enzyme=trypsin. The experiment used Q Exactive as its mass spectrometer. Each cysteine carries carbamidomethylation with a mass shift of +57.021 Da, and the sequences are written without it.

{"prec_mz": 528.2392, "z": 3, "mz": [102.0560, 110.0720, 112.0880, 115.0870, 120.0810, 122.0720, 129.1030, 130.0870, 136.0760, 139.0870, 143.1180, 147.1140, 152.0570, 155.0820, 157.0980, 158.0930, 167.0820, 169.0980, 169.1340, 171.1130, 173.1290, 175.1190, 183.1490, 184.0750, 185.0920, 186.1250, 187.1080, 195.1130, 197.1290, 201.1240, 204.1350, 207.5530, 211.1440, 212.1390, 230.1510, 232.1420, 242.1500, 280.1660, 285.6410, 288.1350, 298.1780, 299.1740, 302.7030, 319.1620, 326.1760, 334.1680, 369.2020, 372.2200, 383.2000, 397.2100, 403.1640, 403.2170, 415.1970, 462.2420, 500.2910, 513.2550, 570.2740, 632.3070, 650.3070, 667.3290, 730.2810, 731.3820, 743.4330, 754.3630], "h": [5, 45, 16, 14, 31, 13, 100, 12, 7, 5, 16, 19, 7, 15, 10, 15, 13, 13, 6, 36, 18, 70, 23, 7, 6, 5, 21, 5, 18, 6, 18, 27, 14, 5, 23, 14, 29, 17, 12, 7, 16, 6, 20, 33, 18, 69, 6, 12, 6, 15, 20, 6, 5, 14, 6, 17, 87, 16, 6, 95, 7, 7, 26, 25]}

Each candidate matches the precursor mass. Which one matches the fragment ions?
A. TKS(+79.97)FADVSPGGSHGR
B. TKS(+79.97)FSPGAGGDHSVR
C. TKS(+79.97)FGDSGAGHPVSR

A fits best.

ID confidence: 90%
Could also be: T(+79.97)KSFADVSPGGSHGR - 5%
Peak assignments (best match):
H immonium	110.0720
R-NH3 immonium	112.0880
F immonium	120.0810
internal PG	155.0820
internal SP-CO	157.0980
y1-NH3	158.0930
internal SP-H2O	167.0820
internal VS-H2O	169.0980
y1	175.1190
internal SP	185.0920
internal VS	187.1080
b2-H2O	212.1390
b2	230.1510
y2	232.1420
y6++	285.6410
b3-H3PO4	299.1740
y7++	334.1680
y3	369.2020
y5	513.2550
y6	570.2740
b6-H3PO4	632.3070
y7-NH3	650.3070
y7	667.3290
b6	730.2810
b7-H3PO4	731.3820
y8	754.3630